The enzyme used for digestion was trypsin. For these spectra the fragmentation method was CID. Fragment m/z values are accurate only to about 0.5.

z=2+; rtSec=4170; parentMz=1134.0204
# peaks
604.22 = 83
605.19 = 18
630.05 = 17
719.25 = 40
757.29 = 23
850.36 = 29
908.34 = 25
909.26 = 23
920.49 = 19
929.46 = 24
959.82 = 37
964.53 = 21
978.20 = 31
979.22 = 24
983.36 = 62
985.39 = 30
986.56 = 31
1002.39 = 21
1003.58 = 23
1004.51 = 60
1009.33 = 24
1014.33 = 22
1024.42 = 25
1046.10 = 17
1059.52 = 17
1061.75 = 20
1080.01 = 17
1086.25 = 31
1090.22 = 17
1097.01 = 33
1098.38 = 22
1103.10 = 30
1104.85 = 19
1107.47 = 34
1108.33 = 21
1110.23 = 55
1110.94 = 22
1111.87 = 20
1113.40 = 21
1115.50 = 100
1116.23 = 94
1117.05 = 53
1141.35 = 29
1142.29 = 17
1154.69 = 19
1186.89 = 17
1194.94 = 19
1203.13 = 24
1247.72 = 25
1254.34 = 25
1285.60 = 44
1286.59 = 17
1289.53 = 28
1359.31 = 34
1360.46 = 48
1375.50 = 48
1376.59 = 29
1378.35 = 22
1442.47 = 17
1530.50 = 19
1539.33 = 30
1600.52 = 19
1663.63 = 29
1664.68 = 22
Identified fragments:
y5 604.22
y6 +D 719.25
y7 +M 850.36
y8 +Q 978.20
y9 +Y 1141.35
y12 +STL 1442.47
y14 +GT 1600.52
b12 1289.53
b15 +QMD 1663.63
a10 985.39
y5 iso1 605.19
y8 iso1 979.22
y9 iso1 1142.29
b15 iso1 1664.68
Call: IFFGSDGTSTLYQMDPQTMK (probable, 90%)
Calculated monoisotopic mass: 2266.0286 Da
Error: -1.0 ppm
Share of listed intensity explained: 21%
Measured neutral mass: 2266.026 Da